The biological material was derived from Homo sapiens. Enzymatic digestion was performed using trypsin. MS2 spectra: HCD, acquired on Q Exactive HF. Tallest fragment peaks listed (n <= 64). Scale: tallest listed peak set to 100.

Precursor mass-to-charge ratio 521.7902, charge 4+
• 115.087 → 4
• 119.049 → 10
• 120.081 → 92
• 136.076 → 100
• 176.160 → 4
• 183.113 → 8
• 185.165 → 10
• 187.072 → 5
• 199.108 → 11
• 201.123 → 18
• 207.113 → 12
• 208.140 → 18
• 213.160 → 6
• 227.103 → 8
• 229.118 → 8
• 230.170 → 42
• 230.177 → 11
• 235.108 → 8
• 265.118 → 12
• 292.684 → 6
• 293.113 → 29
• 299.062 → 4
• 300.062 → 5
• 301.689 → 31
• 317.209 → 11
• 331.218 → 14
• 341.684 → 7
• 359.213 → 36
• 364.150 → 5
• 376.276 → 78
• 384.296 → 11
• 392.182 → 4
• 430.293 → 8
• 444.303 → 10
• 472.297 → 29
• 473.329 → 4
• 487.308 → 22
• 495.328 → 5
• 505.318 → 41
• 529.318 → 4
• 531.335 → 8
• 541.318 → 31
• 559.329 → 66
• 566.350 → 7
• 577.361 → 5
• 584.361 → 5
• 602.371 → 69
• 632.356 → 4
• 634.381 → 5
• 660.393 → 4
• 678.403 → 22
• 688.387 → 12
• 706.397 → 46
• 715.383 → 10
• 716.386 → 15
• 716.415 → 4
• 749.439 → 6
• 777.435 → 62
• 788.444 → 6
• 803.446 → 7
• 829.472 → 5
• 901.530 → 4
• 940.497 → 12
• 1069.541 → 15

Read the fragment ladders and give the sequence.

The neutral mass of the precursor (m/z 521.7902, 4+) is 2083.132 Da.

y-ion ladder, read starting at the C-terminus, from H2O plus a proton (19.018):
y1 376.276: +357.258 = K(+229.16)
y2 505.318: +129.042 = E
y3 602.371: +97.053 = P
y4 716.415: +114.044 = N
y5 803.446: +87.031 = S
What remains between the final y ion and the whole peptide (MH+)? 1280.69 = residues not identified by this step

b ladder (N-terminus first), start = proton (1.007):
b1 359.213: +358.206 = E with the terminal +229.16
b2 472.297: +113.084 = L/I
b3 559.329: +87.032 = S
b4 706.397: +147.068 = F
b5 777.435: +71.038 = A
b6 940.497: +163.062 = Y
b7 1069.541: +129.044 = E

From b 1069.541, y 803.446 and the neutral mass: 212.16 = perhaps L/I + V (order unknown)

Reading, N- to C-terminus: [+229.1629]-ELSFAYE<212.16>SNPEK[+229.1629] (unresolved stretches are given as masses). I and L are not distinguished.

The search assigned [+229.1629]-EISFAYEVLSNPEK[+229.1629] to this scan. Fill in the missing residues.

VL weighs 212.152, for the gap of 212.16.
Total: 2083.124 Da calculated, 2083.132 Da from the precursor.

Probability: 0.99
Explained peaks: 120.081: imm. F, 136.076: imm. Y, 183.113: int IS-H2O, 185.165: int VL-CO, 199.108: int PE-CO, 201.123: int IS, 207.113: int SF-CO, 213.160: int VL, 227.103: int PE, 229.118: int EV, 230.170: whole tag, 235.108: int SF, 265.118: int YE-CO, 292.684: y3-H2O²⁺, 293.113: int YE, 301.689: y3²⁺, 331.218: a1, 359.213: b1, 364.150: int AYE, 376.276: y1, 392.182: int YEV, 444.303: a2, 472.297: b2, 487.308: y2-H2O, 505.318: y2, 531.335: a3, 541.318: b3-H2O, 559.329: b3, 584.361: y3-H2O, 602.371: y3, 678.403: a4, 688.387: b4-H2O, 706.397: b4, 716.415: y4, 749.439: a5, 777.435: b5, 803.446: y5, 940.497: b6, 1069.541: b7